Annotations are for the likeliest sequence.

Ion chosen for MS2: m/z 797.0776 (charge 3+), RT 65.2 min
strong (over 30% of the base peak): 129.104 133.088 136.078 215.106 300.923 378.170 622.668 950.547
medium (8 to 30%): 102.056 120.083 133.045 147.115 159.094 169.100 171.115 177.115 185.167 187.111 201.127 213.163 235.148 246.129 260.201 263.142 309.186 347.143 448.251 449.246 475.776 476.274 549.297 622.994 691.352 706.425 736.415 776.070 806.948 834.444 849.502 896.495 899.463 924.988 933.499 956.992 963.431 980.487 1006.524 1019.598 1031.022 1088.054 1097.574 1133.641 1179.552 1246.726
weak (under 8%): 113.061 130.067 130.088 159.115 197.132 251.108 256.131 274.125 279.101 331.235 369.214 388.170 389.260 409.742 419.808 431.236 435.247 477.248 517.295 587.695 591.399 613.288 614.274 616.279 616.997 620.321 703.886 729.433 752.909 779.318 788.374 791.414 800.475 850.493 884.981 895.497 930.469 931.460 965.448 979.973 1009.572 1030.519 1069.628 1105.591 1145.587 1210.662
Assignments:
147.115,y1 +K
260.201,y2 +L
331.235,y3 +A
591.399,y5 +FL
706.425,y6 +D
950.547,y8 +PF
475.776,y8^2
1097.574,y9 +M(+15.99)
549.297,y9^2
1210.662,y10 +L
899.463,y15^2
956.992,y16^2 +D
1006.524,y17^2 +V
1088.054,y18^2 +Y
1145.587,y19^2 +D
215.106,b2 +VD
378.170,b3 +Y
477.248,b4 +V
1179.552,b10
129.104,y1-H2O
130.088,y1-NH3
517.295,y9-CH4SO^2
924.988,y16-CH4SO^2
187.111,a2
449.246,a4
791.414,parent-NH3^3
691.352,int. PFDFLA
102.056,immonium E
120.083,immonium F
136.078,immonium Y
159.094,immonium W
476.274,y8^2 iso1
Proposed peptides:
#1 VDYVDGEKWSLM(+15.99)PFDFLALK (prob. 0.99)
PTMs: oxidation on M12 | Molecular formula: C113H165N23O32S | Protein's organism: Carnobacterium maltaromaticum | Measured neutral mass: 2388.211 Da

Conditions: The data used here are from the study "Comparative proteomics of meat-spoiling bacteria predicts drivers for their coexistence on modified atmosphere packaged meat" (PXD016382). Conditions of this sample: material: bacterial cells; medium: meat simulation medium; time: exponential growth phase. Proteins were digested with trypsin. Precursors were fragmented using HCD; instrument: Q Exactive HF-X.